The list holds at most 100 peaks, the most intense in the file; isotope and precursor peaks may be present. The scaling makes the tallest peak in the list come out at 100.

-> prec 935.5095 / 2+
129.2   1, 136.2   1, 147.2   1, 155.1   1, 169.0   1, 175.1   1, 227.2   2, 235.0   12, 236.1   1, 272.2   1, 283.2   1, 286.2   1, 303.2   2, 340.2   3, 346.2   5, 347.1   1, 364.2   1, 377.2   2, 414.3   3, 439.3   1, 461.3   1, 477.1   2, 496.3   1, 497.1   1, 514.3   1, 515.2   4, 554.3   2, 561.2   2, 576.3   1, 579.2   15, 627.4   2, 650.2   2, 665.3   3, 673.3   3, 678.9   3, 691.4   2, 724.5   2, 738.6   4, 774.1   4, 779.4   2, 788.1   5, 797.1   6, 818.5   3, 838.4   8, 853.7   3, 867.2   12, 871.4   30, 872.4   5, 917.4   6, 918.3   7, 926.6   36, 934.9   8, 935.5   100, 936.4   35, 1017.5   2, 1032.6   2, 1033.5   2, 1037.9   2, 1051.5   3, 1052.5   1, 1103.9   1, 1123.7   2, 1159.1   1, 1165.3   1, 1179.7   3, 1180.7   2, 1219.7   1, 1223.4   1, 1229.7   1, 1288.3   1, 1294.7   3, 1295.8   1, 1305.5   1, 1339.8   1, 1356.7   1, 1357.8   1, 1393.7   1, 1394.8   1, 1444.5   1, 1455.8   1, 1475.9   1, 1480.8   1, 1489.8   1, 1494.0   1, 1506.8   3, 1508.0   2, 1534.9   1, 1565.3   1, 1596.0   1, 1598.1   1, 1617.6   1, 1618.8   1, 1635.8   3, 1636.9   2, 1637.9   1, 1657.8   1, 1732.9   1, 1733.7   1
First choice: HPELVDKNVPNLHVMK
Est. probability: 90%
Modifications: none
Share of listed intensity explained: 33%
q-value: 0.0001
Interpreted peaks:
147.2  y1 +K
377.2  y3 +VM
514.3  y4 +H
627.4  y5 +L
838.4  y7 +PN
1051.5  y9 +NV
1179.7  y10 +K
1294.7  y11 +D
1393.7  y12 +V
1506.8  y13 +L
1635.8  y14 +E
818.5  y14 2+
867.2  y15 2+ +P
235.0  b2 +HP
364.2  b3 +E
477.1  b4 +L
576.3  b5 +V
691.4  b6 +D
1032.6  b9 +KNV
1356.7  b12 +PNL
797.1  b14 2+ +HV
496.3  y4-H2O
724.5  y6-NH3
346.2  b3-H2O
673.3  b6-H2O
1339.8  b12-NH3
738.6  b13-H2O 2+
788.1  b14-H2O 2+
926.6  precursor-H2O 2+
1052.5  y9 isotope
1180.7  y10 isotope
1295.8  y11 isotope
1357.8  b12 isotope
1394.8  y12 isotope
1508.0  y13 isotope
1636.9  y14 isotope

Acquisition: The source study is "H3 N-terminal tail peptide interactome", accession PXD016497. The sample comes from Xenopus laevis. Recorded for this sample: material: egg extract; extract: biotinylated H3.3 N-terminal tail peptide pull-down, streptavidin beads. The proteins underwent trypsin digestion. Fragmentation was carried out by HCD, with Orbitrap Fusion as the instrument. Fragment tolerance: 0.5 m/z.